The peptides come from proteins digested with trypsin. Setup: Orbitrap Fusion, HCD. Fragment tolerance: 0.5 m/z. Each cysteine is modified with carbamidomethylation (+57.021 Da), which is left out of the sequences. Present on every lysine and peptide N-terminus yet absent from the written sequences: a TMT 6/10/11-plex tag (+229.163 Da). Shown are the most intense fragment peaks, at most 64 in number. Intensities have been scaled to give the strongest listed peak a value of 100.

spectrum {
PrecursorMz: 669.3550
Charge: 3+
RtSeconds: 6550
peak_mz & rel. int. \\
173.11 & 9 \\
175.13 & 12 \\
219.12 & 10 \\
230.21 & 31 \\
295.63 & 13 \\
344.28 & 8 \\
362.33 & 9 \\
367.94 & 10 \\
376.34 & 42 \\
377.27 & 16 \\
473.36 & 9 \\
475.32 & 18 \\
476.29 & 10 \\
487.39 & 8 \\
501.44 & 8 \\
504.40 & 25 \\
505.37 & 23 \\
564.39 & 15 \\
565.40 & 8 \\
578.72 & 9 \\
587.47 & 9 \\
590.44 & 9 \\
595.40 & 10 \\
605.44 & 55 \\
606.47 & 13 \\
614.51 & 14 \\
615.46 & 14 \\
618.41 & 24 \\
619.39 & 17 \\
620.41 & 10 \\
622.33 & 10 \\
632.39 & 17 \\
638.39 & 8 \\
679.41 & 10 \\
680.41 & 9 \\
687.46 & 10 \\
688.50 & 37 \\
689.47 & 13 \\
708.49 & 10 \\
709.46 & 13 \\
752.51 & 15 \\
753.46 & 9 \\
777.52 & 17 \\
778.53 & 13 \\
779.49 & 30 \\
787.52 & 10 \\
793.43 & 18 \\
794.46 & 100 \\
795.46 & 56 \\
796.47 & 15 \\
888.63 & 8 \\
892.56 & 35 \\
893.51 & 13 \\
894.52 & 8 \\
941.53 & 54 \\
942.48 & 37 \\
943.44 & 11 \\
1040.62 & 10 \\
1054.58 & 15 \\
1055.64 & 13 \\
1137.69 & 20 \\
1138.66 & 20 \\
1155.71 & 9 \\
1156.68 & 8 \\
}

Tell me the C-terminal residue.
Lysine (K).

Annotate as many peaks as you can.
* 376.34 = y1 +K
* 504.40 = y2 +Q
* 605.44 = y3 +T
* 752.51 = y4 +M(+15.99)
* 475.32 = b2 +MN
* 622.33 = b3 +F
* 679.41 = b4 +G
* 794.46 = b5 +D
* 941.53 = b6 +F
* 1054.58 = b7 +L
* 1155.71 = b8 +T
* 487.39 = y2-NH3
* 587.47 = y3-H2O
* 377.27 = y1 iso1
* 606.47 = y3 iso1
* 753.46 = y4 iso1
* 795.46 = b5 iso1
* 942.48 = b6 iso1
* 1055.64 = b7 iso1
* 1156.68 = b8 iso1

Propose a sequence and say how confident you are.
{"MNFGDFLTVM(+15.99)TQK": "firm"}

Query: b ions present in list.
b2, b3, b4, b5, b6, b7 and b8.

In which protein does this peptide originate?
Centrin-2 (CETN2, P41208), residues 84 to 96.